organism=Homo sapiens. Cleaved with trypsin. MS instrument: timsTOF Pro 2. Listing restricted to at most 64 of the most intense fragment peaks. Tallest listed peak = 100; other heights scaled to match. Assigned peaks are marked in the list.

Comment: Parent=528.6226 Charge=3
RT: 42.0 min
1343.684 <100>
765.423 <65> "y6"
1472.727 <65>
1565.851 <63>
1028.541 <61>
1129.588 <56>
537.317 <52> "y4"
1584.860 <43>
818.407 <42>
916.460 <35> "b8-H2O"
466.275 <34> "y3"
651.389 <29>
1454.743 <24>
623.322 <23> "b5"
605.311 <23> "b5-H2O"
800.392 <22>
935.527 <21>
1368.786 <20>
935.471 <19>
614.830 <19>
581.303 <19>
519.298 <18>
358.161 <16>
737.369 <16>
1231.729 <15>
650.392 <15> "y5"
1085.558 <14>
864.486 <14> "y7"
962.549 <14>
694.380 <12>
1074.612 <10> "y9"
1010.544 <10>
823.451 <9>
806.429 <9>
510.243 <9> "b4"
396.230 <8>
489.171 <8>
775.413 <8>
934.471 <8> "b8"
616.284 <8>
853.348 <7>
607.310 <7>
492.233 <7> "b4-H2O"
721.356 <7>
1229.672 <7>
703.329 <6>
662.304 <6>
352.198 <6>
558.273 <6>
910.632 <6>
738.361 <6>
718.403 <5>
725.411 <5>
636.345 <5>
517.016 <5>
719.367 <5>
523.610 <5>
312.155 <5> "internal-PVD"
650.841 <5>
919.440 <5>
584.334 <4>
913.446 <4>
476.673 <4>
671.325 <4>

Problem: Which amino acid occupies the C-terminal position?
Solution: Arginine (R).

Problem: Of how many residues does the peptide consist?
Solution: Number of residues: 13.

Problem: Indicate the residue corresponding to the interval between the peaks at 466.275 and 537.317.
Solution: The separation is 71.042, consistent with alanine (A) at residue mass 71.037.

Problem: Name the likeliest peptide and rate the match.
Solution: ESHRLPVDIAYKR
Match probability: 99%
Likely co-fragmented peptide: IEDVTPIPSDSTRR [z=3] - b3 = 358.161; y4 = 519.298; b5 = 558.273; y6 = 721.356; y7 = 818.407; y9 = 1028.541; y10 = 1129.588; y12 = 1343.684; y13 = 1472.727